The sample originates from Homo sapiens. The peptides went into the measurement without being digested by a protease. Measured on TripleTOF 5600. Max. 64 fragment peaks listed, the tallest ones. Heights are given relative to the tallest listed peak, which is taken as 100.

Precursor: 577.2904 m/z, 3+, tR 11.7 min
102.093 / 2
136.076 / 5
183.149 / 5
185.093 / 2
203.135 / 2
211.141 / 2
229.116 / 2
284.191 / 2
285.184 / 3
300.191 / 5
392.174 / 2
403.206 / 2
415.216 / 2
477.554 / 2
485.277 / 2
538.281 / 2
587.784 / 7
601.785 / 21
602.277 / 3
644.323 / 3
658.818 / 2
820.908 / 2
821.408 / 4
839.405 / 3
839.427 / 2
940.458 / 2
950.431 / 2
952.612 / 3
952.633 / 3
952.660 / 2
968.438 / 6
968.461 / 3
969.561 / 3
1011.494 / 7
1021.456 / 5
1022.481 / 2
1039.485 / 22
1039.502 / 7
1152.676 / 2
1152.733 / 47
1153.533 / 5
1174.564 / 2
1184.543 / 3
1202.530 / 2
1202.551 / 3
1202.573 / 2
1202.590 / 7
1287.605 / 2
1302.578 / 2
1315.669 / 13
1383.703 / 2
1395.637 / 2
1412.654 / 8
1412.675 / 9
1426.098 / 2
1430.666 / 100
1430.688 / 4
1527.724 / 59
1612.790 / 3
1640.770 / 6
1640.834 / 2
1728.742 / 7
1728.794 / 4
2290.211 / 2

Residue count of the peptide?
A total of 16 residues.

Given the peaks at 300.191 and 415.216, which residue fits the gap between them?
Gap 115.025: aspartate (D), residue mass 115.027.

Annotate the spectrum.
203.135 y2 +IA
300.191 y3 +P
415.216 y4 +D
839.405 b8
968.461 b9 +E
1039.485 b10 +A
1202.551 b11 +Y
601.785 b11²⁺
1430.666 b13 +ID
1527.724 b14 +P
1640.834 b15 +I
820.908 b15²⁺
821.408 b8-H2O
950.431 b9-H2O
1022.481 b10-NH3
1184.543 b11-H2O
1412.654 b13-H2O
940.458 a9
1011.494 a10
1174.564 a11
229.116 internal ID
136.076 imm Y

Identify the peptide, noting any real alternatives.
KGSRHGSEEAYIDPIA [near certain, 99%]